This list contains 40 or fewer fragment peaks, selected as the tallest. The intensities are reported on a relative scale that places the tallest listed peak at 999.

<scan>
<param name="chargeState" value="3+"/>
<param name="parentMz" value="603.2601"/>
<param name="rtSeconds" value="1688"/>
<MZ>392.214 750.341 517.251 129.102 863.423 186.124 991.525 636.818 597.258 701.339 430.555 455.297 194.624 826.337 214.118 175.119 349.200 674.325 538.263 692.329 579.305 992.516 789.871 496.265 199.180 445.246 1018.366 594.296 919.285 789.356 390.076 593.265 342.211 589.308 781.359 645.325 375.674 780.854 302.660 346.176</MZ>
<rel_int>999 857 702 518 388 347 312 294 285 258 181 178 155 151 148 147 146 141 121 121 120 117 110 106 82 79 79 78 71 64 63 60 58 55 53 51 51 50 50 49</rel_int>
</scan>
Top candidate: C(pyrocam)DMEDERVVSSERGR - favoured
Measured neutral mass: 1806.758 Da
Identified fragments: y1 = 175.12; y3 2+ = 194.62; y5 2+ = 302.66; y6 2+ = 346.18; b3 = 390.08; y8 2+ = 445.25; y13 3+ = 517.25; y10-NH3 2+ = 579.31; p-H2O 3+ = 597.26; y11-NH3 2+ = 636.82; y11 2+ = 645.33; y6-NH3 = 674.33; y12-NH3 2+ = 701.34; b7 = 919.29; b8 = 1018.37

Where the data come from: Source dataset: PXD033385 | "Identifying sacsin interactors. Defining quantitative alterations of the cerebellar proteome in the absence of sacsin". The study covers Homo sapiens and Mus musculus. Recorded for this sample: strain: C57BL/6; material: cerebellum; genotype: wild type; extract: whole tissue lysate (8 M urea); method: Orbitrap Exploris 480. Digestion protease: trypsin. Fragmentation = HCD.